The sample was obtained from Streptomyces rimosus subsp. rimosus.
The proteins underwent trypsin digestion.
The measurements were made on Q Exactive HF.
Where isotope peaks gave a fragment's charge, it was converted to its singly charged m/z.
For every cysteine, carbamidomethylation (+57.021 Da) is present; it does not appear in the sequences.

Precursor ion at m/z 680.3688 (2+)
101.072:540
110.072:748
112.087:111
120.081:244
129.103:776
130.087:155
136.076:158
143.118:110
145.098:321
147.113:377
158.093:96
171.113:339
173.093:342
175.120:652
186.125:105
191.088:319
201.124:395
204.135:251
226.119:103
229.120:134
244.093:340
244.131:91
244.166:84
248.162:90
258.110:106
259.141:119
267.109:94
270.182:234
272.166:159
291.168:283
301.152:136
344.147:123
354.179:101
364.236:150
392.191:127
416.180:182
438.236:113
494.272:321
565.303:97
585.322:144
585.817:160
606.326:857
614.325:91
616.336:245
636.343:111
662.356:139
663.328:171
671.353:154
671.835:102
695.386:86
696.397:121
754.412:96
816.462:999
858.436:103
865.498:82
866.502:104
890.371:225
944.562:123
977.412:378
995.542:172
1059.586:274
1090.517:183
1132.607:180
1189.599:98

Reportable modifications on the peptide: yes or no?
None.

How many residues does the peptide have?
13 residues in total.

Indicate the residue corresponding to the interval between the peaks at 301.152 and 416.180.
Gap: 115.028 | Match: aspartate (D) | Residue mass: 115.027

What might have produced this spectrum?
* TAQDKPLPAFSGK (99%)

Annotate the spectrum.
| m/z | ion |
|---|---|
| 101.072 | immonium Q |
| 120.081 | immonium F |
| 129.103 | y1-H2O |
| 130.087 | y1-NH3 |
| 145.098 | a2 |
| 147.113 | y1 |
| 173.093 | b2 |
| 186.125 | y2-H2O |
| 204.135 | y2 |
| 291.168 | y3 |
| 301.152 | b3 |
| 416.180 | b4 |
| 438.236 | y4 |
| 585.322 | y11-H2O 2+ |
| 585.817 | y11-NH3 2+ |
| 606.326 | y6 |
| 754.412 | b7 |
| 816.462 | y8 |
| 944.562 | y9 |
| 1059.586 | y10 |

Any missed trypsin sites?
Zero.

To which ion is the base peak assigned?
m/z 816.462 is due to y8, that is, the last 8 residues (PLPAFSGK), charge 1+.